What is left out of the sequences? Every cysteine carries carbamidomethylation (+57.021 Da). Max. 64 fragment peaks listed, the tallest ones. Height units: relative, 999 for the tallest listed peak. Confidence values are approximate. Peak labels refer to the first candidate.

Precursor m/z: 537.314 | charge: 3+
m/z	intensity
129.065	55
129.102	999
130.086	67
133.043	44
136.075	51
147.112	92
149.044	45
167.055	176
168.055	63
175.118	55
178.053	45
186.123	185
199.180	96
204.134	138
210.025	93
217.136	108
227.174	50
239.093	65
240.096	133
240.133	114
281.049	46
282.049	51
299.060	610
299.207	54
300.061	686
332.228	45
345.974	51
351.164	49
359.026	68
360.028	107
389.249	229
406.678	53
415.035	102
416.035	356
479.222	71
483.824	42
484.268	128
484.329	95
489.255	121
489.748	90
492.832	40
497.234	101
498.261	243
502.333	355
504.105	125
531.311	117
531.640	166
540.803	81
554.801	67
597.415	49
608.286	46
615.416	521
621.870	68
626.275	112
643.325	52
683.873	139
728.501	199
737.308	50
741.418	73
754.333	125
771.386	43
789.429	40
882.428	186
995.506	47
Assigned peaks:
147.112,y1
204.134,y2
332.228,y3
389.249,y4
502.333,y5
615.416,y6
728.501,y7
492.832,y9^2
621.870,y11^2
240.096,b2
497.234,b4
626.275,b5
754.333,b6
882.428,b7
995.506,b8
498.261,b8^2
554.801,b9^2
129.102,y1-H2O
130.086,y1-NH3
186.123,y2-H2O
351.164,b3-NH3
479.222,b4-H2O
737.308,b6-NH3
489.255,b8-H2O^2
489.748,b8-NH3^2
531.311,p-H2O^3
531.640,p-NH3^3
299.207,int LGK
Peptide call: [Gln->pyro-Glu]-QQKEEQKIILGKGK
Chance of being right: 99%
Modified residues: cyclisation to pyroglutamate on the N-terminus
Molecular formula: C71H124N20O22
Theoretical neutral mass: 1608.9199 Da
Intensity explained: 53%
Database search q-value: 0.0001
Measured neutral mass: 1608.920 Da

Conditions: The study covers Homo sapiens and Mus musculus. Proteins were subjected to digestion with trypsin. The mass spectrometer was Q Exactive.